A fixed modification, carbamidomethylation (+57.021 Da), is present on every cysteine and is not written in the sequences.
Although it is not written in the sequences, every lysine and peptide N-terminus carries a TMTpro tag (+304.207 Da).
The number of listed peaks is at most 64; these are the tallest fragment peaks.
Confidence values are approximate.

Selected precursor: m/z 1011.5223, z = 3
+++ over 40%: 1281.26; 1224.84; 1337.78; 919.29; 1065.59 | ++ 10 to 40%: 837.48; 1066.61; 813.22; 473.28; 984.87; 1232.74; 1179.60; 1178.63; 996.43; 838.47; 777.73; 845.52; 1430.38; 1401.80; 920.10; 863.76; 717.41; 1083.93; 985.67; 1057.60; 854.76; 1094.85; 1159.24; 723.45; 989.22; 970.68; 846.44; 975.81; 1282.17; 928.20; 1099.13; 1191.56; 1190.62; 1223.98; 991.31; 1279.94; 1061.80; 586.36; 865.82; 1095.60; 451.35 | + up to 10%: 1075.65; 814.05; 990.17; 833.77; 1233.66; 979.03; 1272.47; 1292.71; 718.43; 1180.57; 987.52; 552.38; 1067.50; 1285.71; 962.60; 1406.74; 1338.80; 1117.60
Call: AFSLNPQQSEFATELGYQMILQGR
Probability correct: 0.90
PTMs: only the fixed ones
Share of listed intensity explained: 27%
Backbone bonds with an ion: 10 of 23
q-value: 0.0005
From protein: Tetratricopeptide repeat protein 21B (TTC21B, Q7Z4L5)
Position in protein: 316-339
Species: Homo sapiens
Precursor neutral mass: 3031.545 Da
Order not shown by the fragments: A1-L4, P6-Q8, S9-E10, F11-E14, G16-Y17, L21-R24
Fragment ions: y4 at 473.28, y5 at 586.36, y6 at 717.41, y6+i at 718.43, b4 at 723.45, b5 at 837.48, b5+i at 838.47, y7 at 845.52, b14-H2O(2+) at 919.29, b14(2+) at 928.20, y9 at 1065.59, y9+i at 1066.61, y10 at 1178.63, b8 at 1190.62, b10 at 1406.74

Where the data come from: Species of origin: Homo sapiens. Conditions of this sample: material: retina (macular punch inferior to fovea); mixed in multiplex: post-mortem interval 12 h and 18 h, 7 donors; fraction: high pH fraction 30% acetonitrile. The proteins underwent trypsin digestion. The peptide ions were fragmented by CID; the mass spectrometer was Orbitrap Eclipse. MS2 resolution: low (0.5 m/z tolerance).